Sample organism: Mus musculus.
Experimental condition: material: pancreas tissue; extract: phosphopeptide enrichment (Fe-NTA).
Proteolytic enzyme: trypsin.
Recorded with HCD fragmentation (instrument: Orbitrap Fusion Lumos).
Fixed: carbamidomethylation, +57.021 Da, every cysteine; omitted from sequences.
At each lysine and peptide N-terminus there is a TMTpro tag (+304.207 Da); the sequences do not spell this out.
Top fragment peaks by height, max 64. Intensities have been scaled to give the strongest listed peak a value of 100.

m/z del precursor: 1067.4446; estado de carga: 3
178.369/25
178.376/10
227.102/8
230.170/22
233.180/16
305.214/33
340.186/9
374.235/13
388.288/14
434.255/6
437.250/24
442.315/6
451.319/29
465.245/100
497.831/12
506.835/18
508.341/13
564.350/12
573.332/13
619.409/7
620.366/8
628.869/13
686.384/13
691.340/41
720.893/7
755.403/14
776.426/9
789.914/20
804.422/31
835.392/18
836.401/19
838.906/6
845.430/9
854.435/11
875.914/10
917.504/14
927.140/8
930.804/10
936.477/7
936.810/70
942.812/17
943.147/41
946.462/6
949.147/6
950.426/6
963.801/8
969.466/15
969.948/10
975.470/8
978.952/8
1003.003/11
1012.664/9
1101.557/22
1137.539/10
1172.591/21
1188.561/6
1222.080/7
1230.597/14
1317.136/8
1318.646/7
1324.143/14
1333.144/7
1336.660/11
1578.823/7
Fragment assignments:
m/z 451.319: y1+ +K
m/z 442.315: y2++ +K
m/z 1012.664: y3+ +E
m/z 506.835: y3++
m/z 564.350: y4++ +D
m/z 628.869: y5++ +E
m/z 686.384: y6++ +D
m/z 465.245: b1+ +C
m/z 691.340: b3+ +PE
m/z 804.422: b4+ +I
m/z 917.504: b5+ +L
m/z 497.831: y3-H2O++
m/z 720.893: y7-H3PO4++
m/z 1101.557: b7-H3PO4+
m/z 1230.597: b8-H3PO4+
m/z 437.250: a1+
m/z 776.426: a4+
m/z 340.186: int PEI
m/z 305.214: cleaved tag
Peptide: CPEILS[Phospho]DES[Phospho]S[Phospho]S[Phospho]DEDEKK, very likely, 95%
Calculated monoisotopic mass: 3199.3181 Da | Precursor mass error: -1.9 ppm | Share of listed intensity explained: 41% | Cleavages seen: 10 of 16 | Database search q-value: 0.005 | Taxon: Mus musculus | Measured neutral mass: 3199.312 Da | Order not shown by the fragments: P2-E3, S6-S11